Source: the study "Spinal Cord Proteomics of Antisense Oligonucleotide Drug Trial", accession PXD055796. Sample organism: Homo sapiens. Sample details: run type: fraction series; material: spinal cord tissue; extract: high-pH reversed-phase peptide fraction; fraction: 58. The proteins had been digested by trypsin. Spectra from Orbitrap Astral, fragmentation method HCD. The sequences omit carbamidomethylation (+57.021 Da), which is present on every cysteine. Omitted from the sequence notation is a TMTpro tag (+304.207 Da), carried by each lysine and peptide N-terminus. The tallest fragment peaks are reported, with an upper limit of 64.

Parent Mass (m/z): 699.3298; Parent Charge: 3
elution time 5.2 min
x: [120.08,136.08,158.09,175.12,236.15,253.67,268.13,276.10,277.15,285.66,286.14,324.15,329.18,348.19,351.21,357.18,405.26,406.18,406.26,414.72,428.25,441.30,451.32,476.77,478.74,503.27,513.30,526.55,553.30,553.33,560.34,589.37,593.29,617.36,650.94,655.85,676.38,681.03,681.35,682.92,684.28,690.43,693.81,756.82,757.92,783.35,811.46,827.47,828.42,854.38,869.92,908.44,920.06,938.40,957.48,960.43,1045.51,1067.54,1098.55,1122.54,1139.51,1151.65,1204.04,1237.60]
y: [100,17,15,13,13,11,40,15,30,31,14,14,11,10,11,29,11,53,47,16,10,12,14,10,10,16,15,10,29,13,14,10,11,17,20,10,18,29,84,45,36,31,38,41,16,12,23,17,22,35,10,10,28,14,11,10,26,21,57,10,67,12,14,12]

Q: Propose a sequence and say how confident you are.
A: TM(+15.99)QFEPSTAVYDACR
Certainty: near certain

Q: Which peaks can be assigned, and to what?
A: F immonium 120.08, Y immonium 136.08, y1-NH3 158.09, y1 175.12, int PST-H2O 268.13, int PST 286.14, int PSTA 357.18, y3 406.18, b1 406.26, b2 553.30, b3-CH4SO 617.36, b3 681.35, y5 684.28, y6 783.35, b4 828.42, y7 854.38, y8-NH3 938.40, b5 957.48, y10 1139.51

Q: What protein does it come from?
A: Talin-2 (TLN2, Q9Y4G6), residues 18 to 32.